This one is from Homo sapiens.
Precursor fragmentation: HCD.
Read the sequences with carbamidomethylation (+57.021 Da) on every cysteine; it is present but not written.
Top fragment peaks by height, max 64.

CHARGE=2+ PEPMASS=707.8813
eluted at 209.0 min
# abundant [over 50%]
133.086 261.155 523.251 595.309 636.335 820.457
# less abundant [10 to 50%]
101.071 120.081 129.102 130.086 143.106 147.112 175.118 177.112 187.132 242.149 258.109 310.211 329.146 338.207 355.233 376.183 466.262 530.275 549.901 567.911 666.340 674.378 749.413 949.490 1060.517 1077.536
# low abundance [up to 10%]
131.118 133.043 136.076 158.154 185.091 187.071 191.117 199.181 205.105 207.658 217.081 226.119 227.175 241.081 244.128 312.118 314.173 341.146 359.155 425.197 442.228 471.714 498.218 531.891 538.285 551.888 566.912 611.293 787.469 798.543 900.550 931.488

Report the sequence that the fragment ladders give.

Since the precursor at m/z 707.8813 has charge 2+, its neutral mass is 1413.748 Da.

y series (read from the C-terminus; start 19.018, water plus a proton):
y1 147.112: +128.094 = K
y2 261.155: +114.043 = N
y3 376.183: +115.028 = D
y4 523.251: +147.068 = F
y5 636.335: +113.084 = L/I
y6 749.413: +113.078 = L/I
y7 820.457: +71.044 = A
y8 949.490: +129.033 = E
y9 1077.536: +128.046 = Q
End of the y ladder to MH+: 337.22 = residues left unassigned

Take a proton (1.007) as the start and read the b series from the N-terminus:
b ion 338.207: +337.200 = residues left unassigned
b ion 466.262: +128.055 = Q
b ion 595.309: +129.047 = E
b ion 666.340: +71.031 = A

Result: [gap 337.200]QEALLFDNK, incomplete where a mass is shown. Each L may be isoleucine.

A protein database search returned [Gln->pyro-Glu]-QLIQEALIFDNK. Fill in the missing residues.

The gap of 337.200 is [Gln->pyro-Glu]-QLI, calculated 337.200.
Its calculated mass is 1413.750 Da, and the precursor gives 1413.748.

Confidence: 99%
What each peak is: y_1 = 147.112 | y_2 = 261.155 | y_3 = 376.183 | y_4 = 523.251 | y_5 = 636.335 | y_6 = 749.413 | y_7 = 820.457 | y_8 = 949.490 | y_9 = 1077.536 | b_3 = 338.207 | b_4 = 466.262 | b_5 = 595.309 | b_6 = 666.340 | y_1-H2O = 129.102 | y_1-NH3 = 130.086 | y_2-NH3 = 244.128 | y_3-NH3 = 359.155 | y_8-H2O = 931.488 | y_9-NH3 = 1060.517 | y_9-H2O^2 = 530.275 | a_3 = 310.211 | int(LI-CO) = 199.181 | int(LI) = 227.175 | int(IQ) = 242.149 | int(QE) = 258.109 | int(EAL) = 314.173 | int(QEA) = 329.146 | int(LIQ) = 355.233 | int(IQEA) = 442.228 | Imm-Q = 101.071 | Imm-F = 120.081